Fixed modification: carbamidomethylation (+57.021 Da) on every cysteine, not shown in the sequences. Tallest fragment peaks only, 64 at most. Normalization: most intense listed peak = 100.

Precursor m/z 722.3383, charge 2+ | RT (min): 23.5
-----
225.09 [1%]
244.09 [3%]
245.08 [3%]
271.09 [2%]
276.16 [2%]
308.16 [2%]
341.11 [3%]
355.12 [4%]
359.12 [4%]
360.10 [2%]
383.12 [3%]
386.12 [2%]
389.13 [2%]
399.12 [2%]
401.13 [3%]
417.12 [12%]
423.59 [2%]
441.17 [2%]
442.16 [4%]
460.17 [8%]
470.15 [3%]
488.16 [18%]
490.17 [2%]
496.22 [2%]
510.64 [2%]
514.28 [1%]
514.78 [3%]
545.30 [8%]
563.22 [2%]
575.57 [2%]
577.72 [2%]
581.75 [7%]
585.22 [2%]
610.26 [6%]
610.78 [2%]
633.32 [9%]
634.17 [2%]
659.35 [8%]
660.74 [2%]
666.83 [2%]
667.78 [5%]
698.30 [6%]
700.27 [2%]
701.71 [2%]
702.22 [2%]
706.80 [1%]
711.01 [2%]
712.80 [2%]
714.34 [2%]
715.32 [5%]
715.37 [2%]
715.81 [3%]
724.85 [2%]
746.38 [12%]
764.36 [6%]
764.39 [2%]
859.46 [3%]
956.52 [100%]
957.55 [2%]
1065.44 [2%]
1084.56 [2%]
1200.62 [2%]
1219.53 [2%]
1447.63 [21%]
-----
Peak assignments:
545.30 → y4
659.35 → y5 +N
746.38 → y6 +S
859.46 → y7 +L
956.52 → y8 +P
514.28 → y9^2 +A
1084.56 → y10 +G
245.08 → b2 +DE
360.10 → b3 +D
417.12 → b4 +G
488.16 → b5 +A
585.22 → b6 +P
698.30 → b7 +L
399.12 → b4-H2O
470.15 → b5-H2O
389.13 → a4
460.17 → a5
244.09 → internal DGA
Potential peptides:
* DEDGAPLSNQEIR, probability 0.99
Chemical formula: C58H94N18O25
Theoretical neutral mass: 1442.6638 Da
Matched intensity: 58%
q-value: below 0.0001
Source protein: Cytochrome P450 family protein (CCNA_03092, A0A0H3CCC4)
Residues: 249-261
Protein's organism: Caulobacter vibrioides
Observed mass: 1442.662 Da

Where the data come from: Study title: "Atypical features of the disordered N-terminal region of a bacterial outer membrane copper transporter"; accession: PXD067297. The specimen is from Caulobacter vibrioides NA1000. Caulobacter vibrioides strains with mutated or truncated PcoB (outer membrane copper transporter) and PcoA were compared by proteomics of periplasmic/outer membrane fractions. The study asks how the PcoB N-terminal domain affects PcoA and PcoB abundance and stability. Conditions of this sample: strain: NA1000; medium: PYE. Proteins were proteolysed with trypsin. The data come from timsTOF Pro.